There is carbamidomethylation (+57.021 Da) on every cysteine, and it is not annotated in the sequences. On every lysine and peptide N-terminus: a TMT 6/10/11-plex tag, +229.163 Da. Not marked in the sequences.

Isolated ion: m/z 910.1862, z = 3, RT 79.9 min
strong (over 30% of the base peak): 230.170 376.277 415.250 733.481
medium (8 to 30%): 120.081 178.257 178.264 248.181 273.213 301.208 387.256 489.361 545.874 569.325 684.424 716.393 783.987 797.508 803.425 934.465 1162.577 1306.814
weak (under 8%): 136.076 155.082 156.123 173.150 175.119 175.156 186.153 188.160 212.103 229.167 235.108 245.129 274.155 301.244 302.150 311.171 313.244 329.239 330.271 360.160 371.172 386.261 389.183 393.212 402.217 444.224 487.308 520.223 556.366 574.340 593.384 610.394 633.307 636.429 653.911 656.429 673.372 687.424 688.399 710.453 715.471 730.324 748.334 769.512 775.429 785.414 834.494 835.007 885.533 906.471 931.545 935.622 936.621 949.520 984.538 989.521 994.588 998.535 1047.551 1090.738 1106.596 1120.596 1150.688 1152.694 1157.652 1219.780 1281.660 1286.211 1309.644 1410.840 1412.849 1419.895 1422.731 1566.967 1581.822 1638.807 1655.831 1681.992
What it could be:
1. ANPGFSMLDFLSEKPFIK (0.99)
Modified residues: only the fixed ones; Elemental formula: C120[13C]12H205N24[15N]3O32S; Calculated monoisotopic mass: 2727.5278 Da; Mass error: +3.3 ppm; Bond coverage: 16 of 17; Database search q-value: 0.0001; Species: Cricetulus griseus; Residues the ladder does not order: P3-G4
Ion assignments:
  120.08 Imm-F
  155.08 PG internal
  212.10 NP internal
  230.17 intact tag
  235.11 FS internal
  245.13 PF internal
  273.21 a1
  301.21 b1
  302.15 PGF internal
  360.16 MLD internal
  376.28 y1
  387.26 a2
  389.18 PGFS internal
  415.25 b2
  487.31 EK internal
  489.36 y2
  520.22 PGFSM internal
  545.87 y5²⁺
  569.33 b4
  574.34 SEK internal
  610.39 y6²⁺
  633.31 PGFSML internal
  636.43 y3
  653.91 y7²⁺
  687.42 LSEK internal
  688.40 a5
  710.45 y8²⁺
  715.47 y4-H2O
  716.39 b5
  733.48 y4
  775.43 a6
  783.99 y9²⁺
  785.41 b6-H2O
  803.43 b6
  906.47 a7
  934.47 b7
  989.52 b14-H2O²⁺
  998.54 b14²⁺
  1047.55 b8
  1090.74 y5
  1120.60 b16²⁺
  1157.65 y16²⁺
  1162.58 b9
  1219.78 y6
  1306.81 y7
  1309.64 b10
  1419.90 y8
  1422.73 b11
  1566.97 y9
  1638.81 b13
  1681.99 y10

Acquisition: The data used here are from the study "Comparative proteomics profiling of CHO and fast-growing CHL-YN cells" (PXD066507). The material is from Cricetulus griseus. The sample: tmt channels: CHO-K1-IgG cells, CHL-YN-IgG cells, lung tissue (triplicates); fraction: 24. Digestion enzyme: trypsin. How were the spectra acquired? On Orbitrap Fusion Lumos, using HCD.